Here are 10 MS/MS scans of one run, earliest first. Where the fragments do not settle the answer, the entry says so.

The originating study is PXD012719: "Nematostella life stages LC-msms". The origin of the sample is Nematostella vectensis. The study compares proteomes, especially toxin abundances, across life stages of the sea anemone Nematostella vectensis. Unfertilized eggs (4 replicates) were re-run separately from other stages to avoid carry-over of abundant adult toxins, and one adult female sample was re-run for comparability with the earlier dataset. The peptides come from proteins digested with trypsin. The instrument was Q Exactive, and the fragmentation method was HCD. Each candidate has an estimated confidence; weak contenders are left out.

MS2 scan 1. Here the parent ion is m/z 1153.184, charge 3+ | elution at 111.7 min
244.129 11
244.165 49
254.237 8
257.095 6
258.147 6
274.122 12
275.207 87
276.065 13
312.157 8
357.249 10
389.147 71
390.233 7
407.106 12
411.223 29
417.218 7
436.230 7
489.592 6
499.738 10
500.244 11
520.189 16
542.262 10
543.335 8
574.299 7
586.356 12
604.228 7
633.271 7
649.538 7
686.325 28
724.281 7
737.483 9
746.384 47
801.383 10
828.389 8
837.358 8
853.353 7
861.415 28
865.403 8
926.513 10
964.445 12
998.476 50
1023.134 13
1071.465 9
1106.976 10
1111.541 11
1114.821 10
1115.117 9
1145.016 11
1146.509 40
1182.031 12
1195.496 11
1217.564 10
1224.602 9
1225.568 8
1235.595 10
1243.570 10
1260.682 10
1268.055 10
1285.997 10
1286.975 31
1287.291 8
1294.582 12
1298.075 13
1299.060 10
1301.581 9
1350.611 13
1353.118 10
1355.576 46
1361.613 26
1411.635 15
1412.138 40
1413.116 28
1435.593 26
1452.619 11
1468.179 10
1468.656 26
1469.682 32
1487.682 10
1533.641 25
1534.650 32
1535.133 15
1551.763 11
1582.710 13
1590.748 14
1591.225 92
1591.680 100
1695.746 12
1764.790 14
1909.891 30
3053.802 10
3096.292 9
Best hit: LC(+57.02)DMLTSVGDRFSEDEIDEMLHDC(+57.02)PVDKK via the M+3 peak 99%
Modifications: carbamidomethylation on C2 and carbamidomethylation on C24
Share of listed intensity explained: 44%
Bonds covered: 15 of 28
From protein: EF-hand domain-containing protein (NEMVEDRAFT_v1g163008, A7RUX1)
Organism: Nematostella vectensis
Residues whose order the peaks leave open: L1-C2, T6-V8, G9-D10, R11-D18, P25-V26
What each peak is:
ion	m/z
y2	275.207
y3	390.233
y5	586.356
y6	746.384
y7	861.415
y8	998.476
y8(2+)	499.738
y9	1111.541
y11(2+)	686.325
y19(2+)	1182.031
y21(2+)	1268.055
y24(2+)	1411.635
y25(2+)	1468.179
y27(2+)	1591.225
b2	274.122
b3	389.147
b4	520.189
b5	633.271
b19(2+)	1106.976
y10-H2O	1224.602
y10-NH3	1225.568
y12-H2O	1468.656
y13-NH3	1582.710
precursor-NH3(3+)	1146.509
SVG internal	244.129
PVD internal	312.157
C(+57.02)DM internal	407.106
y8(2+) M+1	500.244
y24(2+) M+1	1412.138

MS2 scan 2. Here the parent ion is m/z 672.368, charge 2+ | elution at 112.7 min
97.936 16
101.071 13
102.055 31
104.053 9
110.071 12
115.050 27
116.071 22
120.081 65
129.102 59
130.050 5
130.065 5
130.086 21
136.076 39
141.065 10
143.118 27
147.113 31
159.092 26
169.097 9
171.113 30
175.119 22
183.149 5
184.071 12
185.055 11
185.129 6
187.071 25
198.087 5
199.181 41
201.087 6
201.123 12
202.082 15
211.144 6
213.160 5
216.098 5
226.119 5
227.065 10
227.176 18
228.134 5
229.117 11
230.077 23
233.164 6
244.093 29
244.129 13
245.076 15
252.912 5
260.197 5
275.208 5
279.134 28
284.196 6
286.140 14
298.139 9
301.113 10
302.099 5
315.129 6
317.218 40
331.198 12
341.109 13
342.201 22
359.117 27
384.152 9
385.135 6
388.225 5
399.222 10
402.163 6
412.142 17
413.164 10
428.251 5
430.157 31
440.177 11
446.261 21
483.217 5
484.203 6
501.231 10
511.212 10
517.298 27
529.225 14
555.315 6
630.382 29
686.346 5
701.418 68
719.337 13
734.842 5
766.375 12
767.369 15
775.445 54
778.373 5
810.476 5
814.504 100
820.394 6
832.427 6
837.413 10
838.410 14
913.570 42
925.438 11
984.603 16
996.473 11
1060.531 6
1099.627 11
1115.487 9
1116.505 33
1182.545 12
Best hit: GGEDAVLALAEGLK via the M+1 peak 99%
Modifications: none
Share of listed intensity explained: 44%
Bonds covered: 12 of 13
From protein: Deoxyhypusine hydroxylase (NEMVEDRAFT_v1g167688, A7S8F4)
Organism: Nematostella vectensis
Residues whose order the peaks leave open: none
What each peak is:
ion	m/z
y1	147.113
y2	260.197
y3	317.218
y4	446.261
y5	517.298
y6	630.382
y7	701.418
y8	814.504
y9	913.570
y10	984.603
y11	1099.627
b2	115.050
b3	244.093
b4	359.117
b5	430.157
b6	529.225
y1-H2O	129.102
y1-NH3	130.086
y4-H2O	428.251
b4-H2O	341.109
b5-H2O	412.142
b6-H2O	511.212
a3	216.098
a5	402.163
a6	501.231
AVL internal	284.196
DAV internal	286.140
GED internal	302.099
DAVL internal	399.222
E immonium	102.055

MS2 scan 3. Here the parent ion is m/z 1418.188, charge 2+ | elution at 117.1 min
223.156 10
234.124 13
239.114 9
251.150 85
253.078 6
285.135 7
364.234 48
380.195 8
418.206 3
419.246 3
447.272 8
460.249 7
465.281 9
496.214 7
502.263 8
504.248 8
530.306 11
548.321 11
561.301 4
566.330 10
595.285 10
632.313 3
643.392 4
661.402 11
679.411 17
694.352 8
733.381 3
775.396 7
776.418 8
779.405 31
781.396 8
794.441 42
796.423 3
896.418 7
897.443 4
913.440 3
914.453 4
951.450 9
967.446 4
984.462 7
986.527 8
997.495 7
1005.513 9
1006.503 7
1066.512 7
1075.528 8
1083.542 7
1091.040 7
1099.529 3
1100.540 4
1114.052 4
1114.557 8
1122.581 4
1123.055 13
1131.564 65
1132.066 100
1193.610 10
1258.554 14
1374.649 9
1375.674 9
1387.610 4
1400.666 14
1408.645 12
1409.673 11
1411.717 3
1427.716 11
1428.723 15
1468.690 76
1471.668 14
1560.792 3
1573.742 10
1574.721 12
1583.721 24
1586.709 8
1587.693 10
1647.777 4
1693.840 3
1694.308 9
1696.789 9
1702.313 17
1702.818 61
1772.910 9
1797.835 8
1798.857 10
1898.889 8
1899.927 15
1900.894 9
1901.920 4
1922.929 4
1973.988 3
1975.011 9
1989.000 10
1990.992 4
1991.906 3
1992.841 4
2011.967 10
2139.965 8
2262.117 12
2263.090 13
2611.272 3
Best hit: unknown

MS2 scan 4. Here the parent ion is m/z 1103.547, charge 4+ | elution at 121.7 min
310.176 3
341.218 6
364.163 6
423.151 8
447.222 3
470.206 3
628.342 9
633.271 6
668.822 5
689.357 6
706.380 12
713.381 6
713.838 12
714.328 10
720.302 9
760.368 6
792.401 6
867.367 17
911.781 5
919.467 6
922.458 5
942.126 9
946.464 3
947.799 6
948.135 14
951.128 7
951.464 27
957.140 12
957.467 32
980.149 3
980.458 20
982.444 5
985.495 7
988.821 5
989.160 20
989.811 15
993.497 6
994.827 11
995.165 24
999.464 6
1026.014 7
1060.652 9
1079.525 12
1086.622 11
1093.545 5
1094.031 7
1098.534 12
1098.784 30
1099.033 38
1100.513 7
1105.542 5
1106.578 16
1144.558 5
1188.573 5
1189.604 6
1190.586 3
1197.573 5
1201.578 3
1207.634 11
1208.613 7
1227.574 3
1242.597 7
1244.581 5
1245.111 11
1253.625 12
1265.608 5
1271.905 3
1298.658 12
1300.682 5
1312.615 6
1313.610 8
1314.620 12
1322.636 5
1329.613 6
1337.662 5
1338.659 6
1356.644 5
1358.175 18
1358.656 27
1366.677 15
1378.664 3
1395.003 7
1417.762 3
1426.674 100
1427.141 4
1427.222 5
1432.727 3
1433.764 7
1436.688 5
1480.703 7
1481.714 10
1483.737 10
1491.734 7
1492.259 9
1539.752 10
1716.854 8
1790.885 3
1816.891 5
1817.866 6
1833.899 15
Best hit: QVIKEDELHEDISIDDLRDELPEHLPSYVLFSYC(+57.02)YK via the M+3 peak 99%
Modifications: carbamidomethylation on C34
Share of listed intensity explained: 50%
Bonds covered: 18 of 35
From protein: ADF-H domain-containing protein (NEMVEDRAFT_v1g174161, A7STG9)
Organism: Nematostella vectensis
Residues whose order the peaks leave open: Q1-I3, K4-D6, E7-D11, I12-S13, I14-D15, D16-L21, P22-E23, Y35-K36
What each peak is:
ion	m/z
y2	310.176
y3	470.206
y4	633.271
y5	720.302
y6	867.367
y7	980.458
y8	1079.525
y9	1242.597
y10	1329.613
y11	1426.674
y11(2+)	713.838
y12	1539.752
y21(2+)	1322.636
y23(2+)	1436.688
y33(3+)	1356.644
b3	341.218
b6	713.381
b11(2+)	668.822
b21(2+)	1253.625
b23(2+)	1366.677
b24(3+)	957.140
b25(2+)	1491.734
b25(3+)	994.827
y10-NH3	1312.615
y21-H2O(2+)	1313.610
b13-NH3(2+)	760.368
b20-NH3(2+)	1188.573
b21-NH3(2+)	1245.111
b23-NH3(2+)	1358.175
precursor-NH3(4+)	1098.534
PEH internal	364.163
PSYV internal	447.222
b24(3+) M+1	957.467
b25(3+) M+1	995.165
precursor-NH3(4+) M+1	1098.784
precursor-NH3(4+) M+2	1099.033

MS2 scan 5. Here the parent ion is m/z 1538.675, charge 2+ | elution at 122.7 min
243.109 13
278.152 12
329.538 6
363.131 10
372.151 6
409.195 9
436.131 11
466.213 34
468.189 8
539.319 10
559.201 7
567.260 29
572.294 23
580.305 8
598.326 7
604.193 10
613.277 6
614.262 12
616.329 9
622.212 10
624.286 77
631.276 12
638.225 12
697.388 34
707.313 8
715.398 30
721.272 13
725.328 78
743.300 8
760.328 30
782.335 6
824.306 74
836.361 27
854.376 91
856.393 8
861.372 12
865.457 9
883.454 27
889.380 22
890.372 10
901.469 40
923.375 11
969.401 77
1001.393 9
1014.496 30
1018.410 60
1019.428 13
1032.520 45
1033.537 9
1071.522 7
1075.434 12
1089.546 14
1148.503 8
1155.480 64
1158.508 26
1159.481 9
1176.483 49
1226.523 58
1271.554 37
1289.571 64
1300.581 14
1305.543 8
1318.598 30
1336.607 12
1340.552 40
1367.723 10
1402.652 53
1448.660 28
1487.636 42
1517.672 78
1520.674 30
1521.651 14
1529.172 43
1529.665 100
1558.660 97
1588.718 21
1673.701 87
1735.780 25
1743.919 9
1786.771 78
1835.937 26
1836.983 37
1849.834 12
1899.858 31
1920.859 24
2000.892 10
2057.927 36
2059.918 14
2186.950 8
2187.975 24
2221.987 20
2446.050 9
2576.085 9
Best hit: KMNQEEEEGTIIDAFNAWDETGTGMMK via the M+1 peak 99%
Modifications: none
Share of listed intensity explained: 69%
Bonds covered: 21 of 26
From protein: EF-hand domain-containing protein (NEMVEDRAFT_v1g209417, A7SAV1)
Organism: Nematostella vectensis
Residues whose order the peaks leave open: K1-E5, M26-K27
What each peak is:
ion	m/z
y2	278.152
y3	409.195
y4	466.213
y5	567.260
y6	624.286
y7	725.328
y8	854.376
y9	969.401
y10	1155.480
y11	1226.523
y12	1340.552
y13	1487.636
y14	1558.660
y15	1673.701
y16	1786.771
y17	1899.858
y18	2000.892
y19	2057.927
y20	2186.950
y21(2+)	1158.508
b5	631.276
b6	760.328
b7	889.380
b8	1018.410
b9	1075.434
b10	1176.483
b11	1289.571
b12	1402.652
b13	1517.672
b14	1588.718
b15	1735.780
b16	1849.834
b17	1920.859
b19	2221.987
b23(2+)	1305.543
y7-H2O	707.313
y8-H2O	836.361
b5-H2O	613.277
b5-NH3	614.262
b6-NH3	743.300
b8-NH3	1001.393
b11-H2O	1271.554
a7	861.372
precursor-H2O(2+)	1529.172
precursor-NH3(2+)	1529.665
NQ internal	243.109
NQE internal	372.151

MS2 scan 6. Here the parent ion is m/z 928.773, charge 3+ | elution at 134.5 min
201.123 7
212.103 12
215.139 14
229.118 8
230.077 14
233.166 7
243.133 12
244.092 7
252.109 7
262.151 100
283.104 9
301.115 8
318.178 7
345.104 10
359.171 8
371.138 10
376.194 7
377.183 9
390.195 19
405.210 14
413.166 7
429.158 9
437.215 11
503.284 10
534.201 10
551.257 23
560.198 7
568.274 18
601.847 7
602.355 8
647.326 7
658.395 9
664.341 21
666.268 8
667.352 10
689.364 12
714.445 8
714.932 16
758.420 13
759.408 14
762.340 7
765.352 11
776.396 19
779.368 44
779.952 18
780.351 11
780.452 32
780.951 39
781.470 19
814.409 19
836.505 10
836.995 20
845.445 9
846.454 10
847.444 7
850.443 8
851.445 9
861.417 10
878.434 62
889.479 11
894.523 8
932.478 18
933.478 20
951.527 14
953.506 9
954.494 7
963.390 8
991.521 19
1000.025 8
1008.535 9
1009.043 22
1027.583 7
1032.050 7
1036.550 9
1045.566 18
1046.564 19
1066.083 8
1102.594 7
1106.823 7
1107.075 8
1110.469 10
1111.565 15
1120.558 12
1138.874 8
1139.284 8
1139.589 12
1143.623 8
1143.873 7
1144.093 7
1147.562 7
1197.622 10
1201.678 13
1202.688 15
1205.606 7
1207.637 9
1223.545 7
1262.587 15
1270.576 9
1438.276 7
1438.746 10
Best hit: NDFDEKDVFLFDTGNVLFVYSGNK via the M+1 peak 55% / NDFDEKDVFLFDTGN(+0.98)VLFVYSGNK 35%
Either deamidation, or the instrument picked a heavier isotope.
From protein: Gelsolin-like domain-containing protein (NEMVEDRAFT_v1g177729, A7RGU9)
Organism: Nematostella vectensis
What each peak is, taking the likeliest candidate:
ion	m/z
y3	318.178
y4	405.210
y5	568.274
y6	667.352
y7	814.409
y11	1197.622
b2	230.077
b8	963.390
b9	1110.469
b10	1223.545
y9-H2O	1008.535

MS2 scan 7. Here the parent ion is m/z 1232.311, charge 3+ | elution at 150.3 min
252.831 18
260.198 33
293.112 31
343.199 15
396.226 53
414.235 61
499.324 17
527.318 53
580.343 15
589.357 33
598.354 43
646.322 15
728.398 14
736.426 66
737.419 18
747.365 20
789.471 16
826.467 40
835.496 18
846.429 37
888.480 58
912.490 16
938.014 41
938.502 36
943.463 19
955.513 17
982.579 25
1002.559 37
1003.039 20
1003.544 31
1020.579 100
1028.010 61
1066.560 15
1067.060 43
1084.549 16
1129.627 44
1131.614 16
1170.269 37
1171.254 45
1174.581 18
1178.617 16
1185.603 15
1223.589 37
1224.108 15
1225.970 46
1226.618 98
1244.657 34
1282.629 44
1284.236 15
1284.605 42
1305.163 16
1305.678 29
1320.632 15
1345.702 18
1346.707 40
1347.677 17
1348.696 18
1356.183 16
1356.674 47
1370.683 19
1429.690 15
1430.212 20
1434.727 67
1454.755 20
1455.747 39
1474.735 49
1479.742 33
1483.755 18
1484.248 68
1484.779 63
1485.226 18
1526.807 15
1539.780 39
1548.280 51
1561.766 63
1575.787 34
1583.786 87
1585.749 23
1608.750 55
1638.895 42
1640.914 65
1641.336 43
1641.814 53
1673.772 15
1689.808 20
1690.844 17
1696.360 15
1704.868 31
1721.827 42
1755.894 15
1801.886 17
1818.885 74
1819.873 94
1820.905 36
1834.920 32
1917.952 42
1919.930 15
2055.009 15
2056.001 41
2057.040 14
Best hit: ALTQLAEVEEKIEALHVEQSETDFFVFSELLK via the M+2 peak 99%
Modifications: none
Share of listed intensity explained: 53%
Bonds covered: 23 of 31
From protein: Sorting nexin-2 (NEMVEDRAFT_v1g134716, A7SW17)
Organism: Nematostella vectensis
Residues whose order the peaks leave open: A1-L2, T3-Q4, K11-E13, A14-L15, S28-L30, L31-K32
What each peak is:
ion	m/z
y2	260.198
y5	589.357
y6	736.426
y7	835.496
y8	982.579
y9	1129.627
y10	1244.657
y11	1345.702
y12	1474.735
y13	1561.766
y14	1689.808
y15	1818.885
y16	1917.952
y17	2055.009
y17(2+)	1028.010
y22(2+)	1305.163
y25(2+)	1483.755
y26(2+)	1548.280
y27(2+)	1583.786
y30(3+)	1170.269
b4	414.235
b5	527.318
b6	598.354
b8	826.467
b9	955.513
b10	1084.549
b13	1454.755
b15	1638.895
b16(2+)	888.480
b17(2+)	938.014
b19(2+)	1066.560
b21(2+)	1174.581
b23(2+)	1282.629
b24(2+)	1356.183
b25(2+)	1429.690
y15-NH3	1801.886
y26-NH3(2+)	1539.780
b4-H2O	396.226
b6-H2O	580.343
b24-NH3(2+)	1347.677
a5	499.324
precursor-NH3(3+)	1225.970
LTQ internal	343.199
b19(2+) M+1	1067.060
y11 M+1	1346.707
b24(2+) M+1	1356.674
b13 M+1	1455.747
y25(2+) M+1	1484.248
y17 M+1	2056.001

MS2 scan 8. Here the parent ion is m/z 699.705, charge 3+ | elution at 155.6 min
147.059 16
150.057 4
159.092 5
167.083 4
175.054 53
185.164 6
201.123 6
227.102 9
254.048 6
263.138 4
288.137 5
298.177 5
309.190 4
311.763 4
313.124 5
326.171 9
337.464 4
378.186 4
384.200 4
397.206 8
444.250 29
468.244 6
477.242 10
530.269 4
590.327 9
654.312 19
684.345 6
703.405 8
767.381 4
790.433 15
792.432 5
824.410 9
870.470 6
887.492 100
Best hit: (+43.01)-MLPEVAAADLGVPSIITNSR 40%
What each peak is:
ion	m/z
y4	477.242
y5	590.327
y6	703.405
y7	790.433
y8	887.492
y8(2+)	444.250
y16(2+)	792.432
b1	175.054
b2	288.137
b6	684.345
y8-NH3	870.470
a1	147.059
SI internal	201.123
PE internal	227.102
PSI internal	298.177
PEV internal	326.171
PEVA internal	397.206
PEVAA internal	468.244

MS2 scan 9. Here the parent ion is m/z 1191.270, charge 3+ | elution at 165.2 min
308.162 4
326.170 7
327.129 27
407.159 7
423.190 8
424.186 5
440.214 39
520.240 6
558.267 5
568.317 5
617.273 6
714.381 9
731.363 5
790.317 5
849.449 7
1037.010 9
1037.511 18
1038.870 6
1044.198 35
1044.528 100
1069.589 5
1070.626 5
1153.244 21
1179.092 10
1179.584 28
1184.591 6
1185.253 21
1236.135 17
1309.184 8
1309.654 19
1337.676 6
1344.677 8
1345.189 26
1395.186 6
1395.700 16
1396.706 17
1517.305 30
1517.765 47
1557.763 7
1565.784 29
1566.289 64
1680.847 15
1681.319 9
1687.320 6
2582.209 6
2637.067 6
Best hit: IPDNPPFTAFLGN(+0.98)LPYDVEREDILEFFSSVK via the M+1 peak 90%
Modifications: deamidation on N13
Share of listed intensity explained: 54%
Bonds covered: 13 of 30
From protein: RRM domain-containing protein (NEMVEDRAFT_v1g238031, A7RG78)
Organism: Nematostella vectensis
Residues whose order the peaks leave open: I1-P2, P6-F7, G12-L14, P15-D17, V18-D22, I23-E25, F26-K31
What each peak is:
ion	m/z
y6	714.381
y9	1069.589
y14(2+)	849.449
y17(2+)	1037.010
y20(2+)	1179.584
y21(2+)	1236.135
y22(2+)	1309.654
y23(2+)	1345.189
y24(2+)	1395.700
y26(2+)	1517.765
y27(2+)	1566.289
y29(2+)	1680.847
b3	326.170
b4	440.214
y27-NH3(2+)	1557.763
b3-H2O	308.162
b4-NH3	423.190
b5-NH3	520.240
precursor-NH3(3+)	1185.253
PDN internal	327.129
EFF internal	424.186
y17(2+) M+1	1037.511

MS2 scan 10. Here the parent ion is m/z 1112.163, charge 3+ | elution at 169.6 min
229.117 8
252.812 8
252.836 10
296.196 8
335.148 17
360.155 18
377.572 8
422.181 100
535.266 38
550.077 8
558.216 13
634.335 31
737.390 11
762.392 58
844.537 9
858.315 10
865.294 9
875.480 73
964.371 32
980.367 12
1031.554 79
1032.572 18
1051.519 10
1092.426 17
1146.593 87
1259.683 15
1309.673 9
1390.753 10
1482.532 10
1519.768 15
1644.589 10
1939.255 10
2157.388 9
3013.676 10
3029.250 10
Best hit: ESPFDC(+57.02)EVQGDC(+57.02)GYAVEMIDGVIQVISC(+57.02)R via the M+1 peak 99%
Modifications: carbamidomethylation on C6, carbamidomethylation on C12 and carbamidomethylation on C28
Share of listed intensity explained: 77%
Bonds covered: 14 of 28
From protein: AMP deaminase (NEMVEDRAFT_v1g188407, A7SD62)
Organism: Nematostella vectensis
Residues whose order the peaks leave open: E1-E7, G10-Y14, A15-V16, E17-M18, G21-V22, C28-R29
What each peak is:
ion	m/z
y2	335.148
y3	422.181
y4	535.266
y5	634.335
y6	762.392
y7	875.480
y9	1031.554
y10	1146.593
y11	1259.683
y13	1519.768
b7	865.294
b8	964.371
b9	1092.426
b14	1644.589
b5-H2O	558.216
EV internal	229.117
PFD internal	360.155